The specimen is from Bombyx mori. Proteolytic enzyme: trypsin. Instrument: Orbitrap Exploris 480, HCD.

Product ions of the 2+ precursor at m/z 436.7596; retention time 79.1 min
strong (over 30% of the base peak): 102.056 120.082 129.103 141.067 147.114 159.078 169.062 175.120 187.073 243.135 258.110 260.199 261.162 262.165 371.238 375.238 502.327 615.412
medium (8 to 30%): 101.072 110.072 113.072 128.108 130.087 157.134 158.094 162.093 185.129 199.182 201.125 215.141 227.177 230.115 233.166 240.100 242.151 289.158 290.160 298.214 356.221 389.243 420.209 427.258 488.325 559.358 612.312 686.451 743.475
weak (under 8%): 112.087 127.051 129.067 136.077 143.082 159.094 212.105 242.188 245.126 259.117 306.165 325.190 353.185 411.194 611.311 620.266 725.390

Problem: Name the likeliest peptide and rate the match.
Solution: [+42.0106]-SGAIIELK [good]

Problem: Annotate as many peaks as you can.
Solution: 147.114 y1, 260.199 y2, 389.243 y3, 502.327 y4, 615.412 y5, 686.451 y6, 743.475 y7, 187.073 b2, 258.110 b3, 129.103 y1-H2O, 130.087 y1-NH3, 242.188 y2-H2O, 169.062 b2-H2O, 240.100 b3-H2O, 353.185 b4-H2O, 102.056 a1, 159.078 a2, 230.115 a3, 101.072 internal GA-CO, 129.067 internal GA, 157.134 internal AI-CO, 185.129 internal AI, 199.182 internal II-CO, 215.141 internal IE-CO, 227.177 internal II, 242.151 internal GAI, 243.135 internal IE, 298.214 internal AII, 356.221 internal IIE, 427.258 internal AIIE

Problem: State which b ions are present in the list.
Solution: b2 and b3.

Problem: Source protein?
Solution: Apolipophorins (A0A8R2AHC4), residues 2801 to 2808; the same sequence is also encoded elsewhere (other genes: 2).

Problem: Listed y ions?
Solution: y1, y2, y3, y4, y5, y6 and y7.